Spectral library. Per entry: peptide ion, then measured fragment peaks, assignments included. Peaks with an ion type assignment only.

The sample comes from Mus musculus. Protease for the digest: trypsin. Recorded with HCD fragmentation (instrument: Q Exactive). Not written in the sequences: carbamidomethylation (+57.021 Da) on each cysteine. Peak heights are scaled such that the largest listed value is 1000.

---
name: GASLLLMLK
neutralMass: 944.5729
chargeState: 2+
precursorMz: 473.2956
mz: [84.081, 86.097, 101.071, 129.066, 129.103, 130.086, 147.113, 173.129, 198.088, 199.181, 201.124, 216.099, 227.176, 245.131, 260.197, 314.209, 358.216, 391.235, 424.254, 427.289, 504.320, 617.407, 730.490, 817.521]
intensity: [64, 1000, 565, 401, 181, 121, 288, 457, 48, 172, 133, 152, 267, 30, 212, 56, 70, 241, 47, 48, 276, 352, 48, 226]
assignment: ["immonium K-NH3", "immonium L/I", "a2", "b2", "y1-H2O", "y1-NH3", "y1", "internal-SL-CO", "b3-H2O", "internal-LL-CO", "internal-SL", "b3", "internal-LL", "internal-LM", "y2", "internal-SLL", "internal-LLM", "y3", "b5-H2O", "internal-SLLL", "y4", "y5", "y6", "y7"]
Probability correct: 0.99

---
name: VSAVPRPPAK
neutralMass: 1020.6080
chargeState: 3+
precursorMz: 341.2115
mz: [72.082, 74.061, 84.081, 129.103, 130.087, 131.082, 141.066, 143.118, 147.113, 159.077, 159.113, 169.098, 171.113, 187.109, 195.114, 201.123, 218.150, 254.162, 258.145, 333.210, 382.741, 412.255, 461.780, 519.305, 648.385, 665.409, 764.477]
intensity: [1000, 20, 124, 90, 60, 113, 21, 96, 82, 218, 77, 16, 19, 33, 16, 28, 33, 75, 22, 112, 26, 51, 22, 34, 17, 360, 23]
assignment: ["immonium V", "y1²⁺", "immonium K-NH3", "y1-H2O", "y1-NH3", "internal-SA-CO", "internal-SA-H2O", "internal-AV-CO", "y1", "internal-SA", "a2", "b2-H2O", "internal-AV", "b2", "internal-PP", "y2-NH3", "y2", "internal-PR", "b3", "y6²⁺", "y7²⁺", "y4", "y9²⁺", "internal-PRPPA", "y6-NH3", "y6", "y7"]
Probability correct: 0.99